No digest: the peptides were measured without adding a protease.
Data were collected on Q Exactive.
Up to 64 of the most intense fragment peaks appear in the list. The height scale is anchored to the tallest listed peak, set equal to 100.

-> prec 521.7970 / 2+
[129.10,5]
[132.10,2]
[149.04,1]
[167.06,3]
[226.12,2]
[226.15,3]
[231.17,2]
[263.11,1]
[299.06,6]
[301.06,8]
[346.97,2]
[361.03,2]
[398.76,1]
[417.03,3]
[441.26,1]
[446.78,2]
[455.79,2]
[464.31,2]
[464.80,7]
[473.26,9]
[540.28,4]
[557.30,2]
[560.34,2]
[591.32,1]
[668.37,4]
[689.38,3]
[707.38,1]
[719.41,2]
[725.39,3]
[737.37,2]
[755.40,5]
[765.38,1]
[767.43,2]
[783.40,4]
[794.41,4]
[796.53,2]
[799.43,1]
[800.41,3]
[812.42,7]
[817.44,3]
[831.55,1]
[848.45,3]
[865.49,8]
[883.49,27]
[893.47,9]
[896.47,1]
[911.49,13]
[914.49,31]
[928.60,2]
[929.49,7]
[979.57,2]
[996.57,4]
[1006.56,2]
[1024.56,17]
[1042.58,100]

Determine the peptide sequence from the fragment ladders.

The 2+ precursor at m/z 521.7970 corresponds to a neutral mass of 1041.579 Da.

y ions: C-terminus first, starting mass water plus a proton (19.018):
y1 132.10: +113.08 = L/I
y2 231.17: +99.07 = V
y? 560.34: +329.17 = a gap (residues unknown)
y? 689.38: +129.04 = E
y? 817.44: +128.06 = Q
y? 914.49: +97.05 = P
Step from the last y ion to MH+: 128.10 = K

Stepping through the b ions from the N-terminus, beginning from a proton (1.007):
b2 226.15: +225.14 = perhaps K + P (order unknown)
b? 540.28: +314.13 = perhaps Q + W (order unknown)
b? 668.37: +128.09 = K
b? 725.39: +57.02 = G
b? 812.42: +87.03 = S
b? 911.49: +99.07 = V
Delta mass, final b ion to full peptide (MH+ minus water): 113.09 = L/I

b 540.28 plus y 560.34 differs from the neutral mass plus two protons by 57.03 = G

Record: peptide KPQEGKGSVL, matched; mass 1041.582 Da, calculated. Caveat: nothing in these steps tells L from I.

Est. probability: 0.99
Marked peaks:
132.10 y1
226.15 b2
231.17 y2
540.28 b5
560.34 y6
668.37 b6
689.38 y7
707.38 b7-H2O
725.39 b7
794.41 b8-H2O
799.43 y8-H2O
800.41 y8-NH3
812.42 b8
817.44 y8
883.49 a9
911.49 b9
914.49 y9
1042.58 parent